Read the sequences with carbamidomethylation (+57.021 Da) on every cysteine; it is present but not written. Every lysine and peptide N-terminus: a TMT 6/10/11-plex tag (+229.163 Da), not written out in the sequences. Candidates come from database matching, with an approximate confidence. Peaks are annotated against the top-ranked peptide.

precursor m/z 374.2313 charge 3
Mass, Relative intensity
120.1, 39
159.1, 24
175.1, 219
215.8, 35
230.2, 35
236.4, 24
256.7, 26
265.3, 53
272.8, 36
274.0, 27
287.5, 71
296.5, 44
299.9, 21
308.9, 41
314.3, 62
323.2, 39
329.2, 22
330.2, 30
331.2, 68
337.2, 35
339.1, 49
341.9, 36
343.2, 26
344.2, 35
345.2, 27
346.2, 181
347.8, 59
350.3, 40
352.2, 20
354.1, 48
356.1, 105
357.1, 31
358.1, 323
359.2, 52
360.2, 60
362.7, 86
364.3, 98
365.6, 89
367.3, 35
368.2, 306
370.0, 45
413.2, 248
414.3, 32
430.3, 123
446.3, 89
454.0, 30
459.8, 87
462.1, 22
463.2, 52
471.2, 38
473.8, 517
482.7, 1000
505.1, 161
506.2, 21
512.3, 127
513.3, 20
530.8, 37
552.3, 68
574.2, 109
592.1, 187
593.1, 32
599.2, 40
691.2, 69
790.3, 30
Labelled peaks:
m/z 175.1: y(1)+ +R
m/z 331.2: y(2)+ +R
m/z 430.3: y(3)+ +V
m/z 358.1: b(2)+ +GA
m/z 505.1: b(3)+ +F
m/z 592.1: b(4)+ +S
m/z 691.2: b(5)+ +V
m/z 346.2: b(5)++
m/z 790.3: b(6)+ +V
m/z 473.8: b(7)++ +R
m/z 413.2: y(3)-NH3+
m/z 512.3: y(4)-NH3+
m/z 574.2: b(4)-H2O+
m/z 330.2: a(2)+
m/z 368.2: prec-H2O+++
m/z 120.1: imm. F
m/z 359.2: b(2)+ isotope
m/z 414.3: y(3)-NH3+ isotope
m/z 506.2: b(3)+ isotope
m/z 513.3: y(4)-NH3+ isotope
m/z 593.1: b(4)+ isotope
What it could be:
  GAFSVVRR: 0.99
Calculated mass: 1119.6716 Da | Mass error: +0.4 ppm | Explained intensity: 50% | Bonds covered: 6 of 7 | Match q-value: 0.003 | Measured neutral mass: 1119.672 Da

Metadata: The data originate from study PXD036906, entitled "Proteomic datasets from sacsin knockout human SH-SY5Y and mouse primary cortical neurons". Species: Mus musculus. Enzymatic digestion was performed using trypsin. Which fragmentation method? CID. Fragments were measured at unit resolution, so match them within 0.5 m/z.